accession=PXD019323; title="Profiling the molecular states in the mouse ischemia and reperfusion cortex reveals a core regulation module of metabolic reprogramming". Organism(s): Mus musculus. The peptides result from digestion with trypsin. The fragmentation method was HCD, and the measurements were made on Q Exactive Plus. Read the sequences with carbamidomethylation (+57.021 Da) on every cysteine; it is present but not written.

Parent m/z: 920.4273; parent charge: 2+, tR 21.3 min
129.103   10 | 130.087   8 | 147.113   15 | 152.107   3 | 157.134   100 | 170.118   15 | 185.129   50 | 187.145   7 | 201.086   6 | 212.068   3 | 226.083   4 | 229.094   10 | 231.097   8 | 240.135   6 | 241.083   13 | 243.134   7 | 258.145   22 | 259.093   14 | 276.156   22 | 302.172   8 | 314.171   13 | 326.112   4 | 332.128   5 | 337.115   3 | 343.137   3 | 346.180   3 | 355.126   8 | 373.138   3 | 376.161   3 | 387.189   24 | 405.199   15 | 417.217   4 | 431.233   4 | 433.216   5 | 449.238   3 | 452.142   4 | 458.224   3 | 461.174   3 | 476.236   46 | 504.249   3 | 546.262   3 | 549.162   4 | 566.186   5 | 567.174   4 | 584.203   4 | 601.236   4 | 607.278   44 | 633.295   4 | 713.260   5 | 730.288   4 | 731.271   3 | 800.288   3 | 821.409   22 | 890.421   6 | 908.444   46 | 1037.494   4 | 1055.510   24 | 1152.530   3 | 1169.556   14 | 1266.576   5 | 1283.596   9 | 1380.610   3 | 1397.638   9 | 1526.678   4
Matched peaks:
ion	m/z
y1	147.113
y2	276.156
y3	405.199
y4	476.236
y5	607.278
y6	821.409
y7	908.444
y8	1055.510
y9	1169.556
y10	1283.596
y11	1397.638
y12	1526.678
b2	185.129
b3	314.171
y1-H2O	129.103
y1-NH3	130.087
y2-H2O	258.145
y3-H2O	387.189
y4-H2O	458.224
y8-H2O	1037.494
y9-NH3	1152.530
y10-NH3	1266.576
y10-H2O^2	633.295
y11-NH3	1380.610
a2	157.134
int. AE	201.086
int. NN	229.094
int. EE-CO	231.097
int. EE-H2O	241.083
int. IE	243.134
int. EE	259.093
int. SK[+86.0368]	302.172
int. MAE	332.128
int. NNN	343.137
int. K[+86.0368]M	346.180
int. EEN-H2O	355.126
int. EEN	373.138
int. NNF	376.161
int. K[+86.0368]MA	417.217
int. FSK[+86.0368]-H2O	431.233
int. FSK[+86.0368]	449.238
int. MAEE	461.174
int. SK[+86.0368]MA	504.249
int. K[+86.0368]MAE	546.262
Likeliest peptide: AIEENNNFSK[+86.0368]MAEEK (leaning, 75%) or ALEENNNFSK[+86.0368]MAEEK (doubtful, 15%)